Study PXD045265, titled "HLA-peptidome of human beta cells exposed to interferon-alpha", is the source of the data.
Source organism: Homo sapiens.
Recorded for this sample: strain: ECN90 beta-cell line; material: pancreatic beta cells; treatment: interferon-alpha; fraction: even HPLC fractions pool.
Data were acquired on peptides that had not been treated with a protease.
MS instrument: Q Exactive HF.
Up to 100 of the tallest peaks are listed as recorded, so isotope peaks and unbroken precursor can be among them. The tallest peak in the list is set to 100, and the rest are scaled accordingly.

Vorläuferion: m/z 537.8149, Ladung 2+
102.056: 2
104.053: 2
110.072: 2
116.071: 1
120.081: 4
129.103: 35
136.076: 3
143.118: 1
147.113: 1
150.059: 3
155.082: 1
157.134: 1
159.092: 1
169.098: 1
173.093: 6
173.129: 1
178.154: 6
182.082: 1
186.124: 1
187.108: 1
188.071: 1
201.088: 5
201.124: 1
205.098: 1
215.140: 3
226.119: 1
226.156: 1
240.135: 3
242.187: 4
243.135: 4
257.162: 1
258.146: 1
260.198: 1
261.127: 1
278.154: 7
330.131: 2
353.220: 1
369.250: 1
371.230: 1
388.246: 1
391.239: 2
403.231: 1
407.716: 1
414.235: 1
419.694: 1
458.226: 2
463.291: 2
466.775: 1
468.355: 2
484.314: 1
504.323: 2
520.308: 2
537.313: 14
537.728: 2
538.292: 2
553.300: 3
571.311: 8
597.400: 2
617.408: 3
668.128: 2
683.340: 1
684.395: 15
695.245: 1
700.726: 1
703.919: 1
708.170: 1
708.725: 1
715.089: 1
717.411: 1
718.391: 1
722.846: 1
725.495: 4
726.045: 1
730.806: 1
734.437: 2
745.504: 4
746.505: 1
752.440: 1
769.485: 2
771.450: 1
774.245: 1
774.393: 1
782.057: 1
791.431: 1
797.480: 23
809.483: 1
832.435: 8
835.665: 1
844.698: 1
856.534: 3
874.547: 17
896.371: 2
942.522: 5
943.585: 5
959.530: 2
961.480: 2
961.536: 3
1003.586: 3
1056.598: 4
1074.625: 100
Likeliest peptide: AEEKLILKM
Match confidence: 99%
PTMs: none
Calculated mass: 1073.6155 Da
Mass error: -0.2 ppm
Bond coverage: 8 of 8
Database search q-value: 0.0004
Protein's organism: Homo sapiens
Measured neutral mass: 1073.615 Da
Identified fragments: 1074.625 = precursor | 797.480 = b7 | 874.547 = y7 | 684.395 = b6 | 571.311 = b5 | 278.154 = y2 | 173.093 = a2 | 201.088 = b2 | 745.504 = y6 | 1003.586 = y8 | 617.408 = y5 | 150.059 = y1 | 856.534 = y7-18 | 553.300 = b5-18 | 769.485 = a7 | 458.226 = b4 | 391.239 = y3 | 104.053 = imm M | 468.355 = int KLIL | 102.056 = imm E | 504.323 = y4 | 330.131 = b3 | 463.291 = b8^2+ | 484.314 = int EKLI | 371.230 = int EKL | 261.127 = y2-17 | 353.220 = int EKL-18 | 746.505 = y6 isotope